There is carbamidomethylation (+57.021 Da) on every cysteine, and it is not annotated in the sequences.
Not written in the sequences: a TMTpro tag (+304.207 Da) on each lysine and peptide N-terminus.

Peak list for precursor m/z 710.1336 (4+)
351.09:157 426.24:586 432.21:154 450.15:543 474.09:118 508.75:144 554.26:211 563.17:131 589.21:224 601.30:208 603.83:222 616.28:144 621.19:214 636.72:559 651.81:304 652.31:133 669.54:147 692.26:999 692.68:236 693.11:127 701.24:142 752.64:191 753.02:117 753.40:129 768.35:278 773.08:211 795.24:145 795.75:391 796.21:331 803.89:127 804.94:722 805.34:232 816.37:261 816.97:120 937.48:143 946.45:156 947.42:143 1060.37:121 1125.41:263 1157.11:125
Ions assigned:
y4	426.24
y10^2+	508.75
y12^2+	616.28
y13^2+	651.81
y15^2+	773.08
b12^2+	803.89
y16^2+ or b5-18	816.37
y18^2+	946.45
b17^2+	1060.37
b19^2+	1157.11
Assignment: ADEITLCVSELATNALLHGVPPGR
Confidence: fairly confident
Molecular formula: C117[13C]7H206N32[15N]2O39S | Mass error: -0.9 ppm | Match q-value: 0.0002 | Protein: Serine phosphatase RsbU, regulator of sigma subunit (KY5_6159, A0A291QI28) | Protein positions: 21-44 | Protein's organism: Streptomyces formicae | Precursor neutral mass: 2836.505 Da

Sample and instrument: The sample originates from Streptomyces formicae. Sample details: material: whole-cell biomass; medium: SFM agar; time: 5 days growth. Proteins were cut into peptides with trypsin. The instrument was Orbitrap Eclipse, and the fragmentation method was CID. The fragment scans are low resolution (about ±0.5 m/z).